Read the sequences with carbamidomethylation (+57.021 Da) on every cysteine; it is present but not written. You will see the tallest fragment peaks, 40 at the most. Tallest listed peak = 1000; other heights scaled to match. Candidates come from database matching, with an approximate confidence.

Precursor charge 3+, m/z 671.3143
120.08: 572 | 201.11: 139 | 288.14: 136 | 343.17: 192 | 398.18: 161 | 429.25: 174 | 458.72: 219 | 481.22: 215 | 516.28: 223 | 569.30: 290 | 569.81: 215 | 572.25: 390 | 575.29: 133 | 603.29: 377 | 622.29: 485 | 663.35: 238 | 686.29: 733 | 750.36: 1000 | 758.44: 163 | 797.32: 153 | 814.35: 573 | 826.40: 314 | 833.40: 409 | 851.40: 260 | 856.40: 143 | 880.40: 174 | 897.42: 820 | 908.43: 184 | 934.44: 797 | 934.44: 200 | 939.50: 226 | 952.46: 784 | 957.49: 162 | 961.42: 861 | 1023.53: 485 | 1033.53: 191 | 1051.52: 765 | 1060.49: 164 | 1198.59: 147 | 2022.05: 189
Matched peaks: 572.25: y4 | 686.29: y5 | 814.35: y6 | 961.42: y7 | 481.22: y7++ | 1060.49: y8 | 343.17: b3 | 603.29: b5 | 750.36: b6 | 851.40: b7 | 952.46: b8 | 1051.52: b9 | 1198.59: b10 | 622.29: y5-CH4SO | 797.32: y6-NH3 | 897.42: y7-CH4SO | 833.40: b7-H2O | 934.44: b8-H2O | 575.29: a5 | 1023.53: a9 | 120.08: imm F
Rank 1: DARPYFTTVFQNSM(ox)YR, firm
Modifications: oxidation on M14
Molecular formula: C90H130N24O27S
Precursor mass error: -2.3 ppm
Explained intensity: 69%
Measured neutral mass: 2010.921 Da
Stretches of unproven order: D1-R3, P4-Y5, S13-R16

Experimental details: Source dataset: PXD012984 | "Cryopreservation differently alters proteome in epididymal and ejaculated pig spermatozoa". Biological source: Sus scrofa domesticus. Conditions of this sample: material: spermatozoa. Protein cleavage by trypsin. The spectra were recorded on TripleTOF 5600.